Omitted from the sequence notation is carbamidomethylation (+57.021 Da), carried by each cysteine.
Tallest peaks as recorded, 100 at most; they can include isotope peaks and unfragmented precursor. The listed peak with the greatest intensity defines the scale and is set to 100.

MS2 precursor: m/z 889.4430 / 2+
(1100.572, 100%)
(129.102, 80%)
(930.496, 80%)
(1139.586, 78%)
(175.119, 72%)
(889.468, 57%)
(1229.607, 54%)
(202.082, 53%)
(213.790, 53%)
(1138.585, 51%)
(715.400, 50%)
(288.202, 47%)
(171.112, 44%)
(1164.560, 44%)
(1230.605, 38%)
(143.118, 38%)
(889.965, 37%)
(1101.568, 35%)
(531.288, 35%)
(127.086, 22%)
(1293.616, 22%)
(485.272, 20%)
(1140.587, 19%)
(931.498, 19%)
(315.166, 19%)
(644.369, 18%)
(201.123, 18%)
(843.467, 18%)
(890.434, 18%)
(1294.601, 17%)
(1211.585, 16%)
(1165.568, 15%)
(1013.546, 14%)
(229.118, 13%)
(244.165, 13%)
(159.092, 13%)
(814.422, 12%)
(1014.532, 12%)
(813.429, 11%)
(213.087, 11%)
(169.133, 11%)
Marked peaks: [(143.118, "a2"), (171.112, "b2"), (175.119, "y1"), (202.082, "int(SN)"), (288.202, "y2"), (315.166, "int(SNL)"), (485.272, "b5"), (531.288, "y4"), (644.369, "y5"), (715.400, "y6"), (843.467, "y7"), (930.496, "y8"), (931.498, "y8 isotope"), (1100.572, "y10-CH4SO"), (1101.568, "y10-CH4SO isotope"), (1164.560, "y10"), (1165.568, "y10 isotope"), (1229.607, "y11-CH4SO"), (1230.605, "y11-CH4SO isotope"), (1293.616, "y11")]
Best candidate: AVSNLESM(+15.99)SQALNELR 0.99
Formula: C72H124N22O28S
Share of listed intensity explained: 59%
Cleavages seen: 10 of 15
Precursor neutral mass: 1776.871 Da

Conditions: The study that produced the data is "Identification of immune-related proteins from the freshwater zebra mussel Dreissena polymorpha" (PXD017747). Sample organism: Dreissena polymorpha. Hemolymph centrifuged into hemocytes (Tri-reagent extraction) and plasma (acetone precipitation); short SDS-PAGE migration, single band, trypsin digestion; nanoLC C18 90 min gradient, Q Exactive HF data-dependent Top20, spectral counting. Protease for the digest: trypsin. Data acquired on Q Exactive HF.